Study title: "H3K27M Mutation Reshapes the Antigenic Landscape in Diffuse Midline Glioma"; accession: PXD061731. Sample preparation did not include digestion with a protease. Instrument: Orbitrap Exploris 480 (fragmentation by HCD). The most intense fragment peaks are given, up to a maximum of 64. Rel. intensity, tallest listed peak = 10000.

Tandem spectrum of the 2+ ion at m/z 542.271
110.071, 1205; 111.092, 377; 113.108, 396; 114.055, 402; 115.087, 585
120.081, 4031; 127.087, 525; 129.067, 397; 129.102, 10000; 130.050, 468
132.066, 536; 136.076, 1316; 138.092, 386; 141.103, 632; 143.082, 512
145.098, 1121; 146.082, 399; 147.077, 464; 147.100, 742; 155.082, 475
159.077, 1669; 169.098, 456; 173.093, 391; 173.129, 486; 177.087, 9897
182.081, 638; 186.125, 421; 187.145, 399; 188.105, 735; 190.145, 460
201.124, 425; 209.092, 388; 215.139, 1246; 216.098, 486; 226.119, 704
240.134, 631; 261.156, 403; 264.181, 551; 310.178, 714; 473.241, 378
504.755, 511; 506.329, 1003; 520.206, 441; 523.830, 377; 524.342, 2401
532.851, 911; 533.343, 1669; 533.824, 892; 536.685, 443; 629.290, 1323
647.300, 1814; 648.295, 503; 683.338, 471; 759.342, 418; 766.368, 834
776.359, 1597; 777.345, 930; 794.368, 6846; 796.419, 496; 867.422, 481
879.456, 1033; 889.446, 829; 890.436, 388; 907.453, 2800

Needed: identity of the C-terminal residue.
Glycine (G).

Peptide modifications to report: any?
No reportable modification.

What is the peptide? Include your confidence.
KQSESSFITG
How sure: almost certain, 99%
Lower-ranked matches: none found

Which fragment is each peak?
177.09 [y2], 473.24 [b4], 647.30 [b6], 794.37 [b7], 907.45 [b8], 504.76 [b9++], 159.08 [y2-H2O], 240.13 [b2-NH3], 629.29 [b6-H2O], 776.36 [b7-H2O], 777.35 [b7-NH3], 889.45 [b8-H2O], 879.46 [a8], 187.15 [internal IT-CO], 188.11 [internal QS-CO], 215.14 [internal IT], 216.10 [internal QS], 120.08 [imm. F]

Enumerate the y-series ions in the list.
y2.

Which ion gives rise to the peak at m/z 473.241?
The peak at m/z 473.241 is b4: the first 4 residues (KQSE), charge 1+.